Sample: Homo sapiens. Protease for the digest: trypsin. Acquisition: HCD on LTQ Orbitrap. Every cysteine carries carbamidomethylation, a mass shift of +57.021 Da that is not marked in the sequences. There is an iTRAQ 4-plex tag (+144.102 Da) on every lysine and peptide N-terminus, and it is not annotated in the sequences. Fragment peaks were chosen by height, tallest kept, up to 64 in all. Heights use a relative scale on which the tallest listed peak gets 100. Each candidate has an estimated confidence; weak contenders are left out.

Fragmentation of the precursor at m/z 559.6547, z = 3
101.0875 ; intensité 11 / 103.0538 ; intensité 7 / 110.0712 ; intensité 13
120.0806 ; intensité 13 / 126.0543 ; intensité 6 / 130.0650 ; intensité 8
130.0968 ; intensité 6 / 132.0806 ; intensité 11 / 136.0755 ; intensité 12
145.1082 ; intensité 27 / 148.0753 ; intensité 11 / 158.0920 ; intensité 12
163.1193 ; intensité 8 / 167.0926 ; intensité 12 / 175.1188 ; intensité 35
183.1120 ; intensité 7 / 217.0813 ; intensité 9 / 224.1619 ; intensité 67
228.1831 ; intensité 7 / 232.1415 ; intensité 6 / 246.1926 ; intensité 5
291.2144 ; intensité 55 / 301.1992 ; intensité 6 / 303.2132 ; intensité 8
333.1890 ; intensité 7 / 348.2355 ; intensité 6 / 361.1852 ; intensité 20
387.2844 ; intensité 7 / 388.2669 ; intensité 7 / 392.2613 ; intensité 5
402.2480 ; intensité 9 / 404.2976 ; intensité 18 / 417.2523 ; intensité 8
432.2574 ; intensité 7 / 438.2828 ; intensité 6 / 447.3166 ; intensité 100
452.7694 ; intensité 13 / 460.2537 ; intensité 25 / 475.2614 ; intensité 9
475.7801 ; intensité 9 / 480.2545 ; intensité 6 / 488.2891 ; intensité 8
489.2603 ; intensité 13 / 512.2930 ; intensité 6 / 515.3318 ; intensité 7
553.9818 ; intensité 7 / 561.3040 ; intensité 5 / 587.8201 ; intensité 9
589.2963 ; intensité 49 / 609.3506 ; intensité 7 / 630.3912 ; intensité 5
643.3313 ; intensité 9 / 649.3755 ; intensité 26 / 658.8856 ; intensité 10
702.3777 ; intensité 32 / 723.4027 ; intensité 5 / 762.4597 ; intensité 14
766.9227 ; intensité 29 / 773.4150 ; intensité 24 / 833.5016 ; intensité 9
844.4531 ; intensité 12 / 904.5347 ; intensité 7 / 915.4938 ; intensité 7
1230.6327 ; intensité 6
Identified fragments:
y1 +R: 175.1188
y2 +K: 447.3166
y2++: 224.1619
y4 +SD: 649.3755
y5 +L: 762.4597
y6 +A: 833.5016
y6++: 417.2523
y7 +A: 904.5347
y7++: 452.7694
y8++ +A: 488.2891
y10++ +EL: 609.3506
y11++ +V: 658.8856
y12++ +E: 723.4027
b1 +S: 232.1415
b2 +E: 361.1852
b3 +V: 460.2537
b4 +E: 589.2963
b5 +L: 702.3777
b6 +A: 773.4150
b7 +A: 844.4531
b8 +A: 915.4938
b11 +LSD: 1230.6327
y1-NH3: 158.0920
a2: 333.1890
a3: 432.2574
a4: 561.3040
parent-NH3+++: 553.9818
internal-SDK: 475.2614
whole tag: 145.1082
ID: SEVELAAALSDKR
Certainty: 99%
Formula: C66[13C]6H125N19[15N]2O24
Monoisotopic mass: 1675.9348 Da
Precursor error: +4.4 ppm
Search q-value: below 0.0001
Taxon: Homo sapiens
Order not shown by the fragments: S10-D11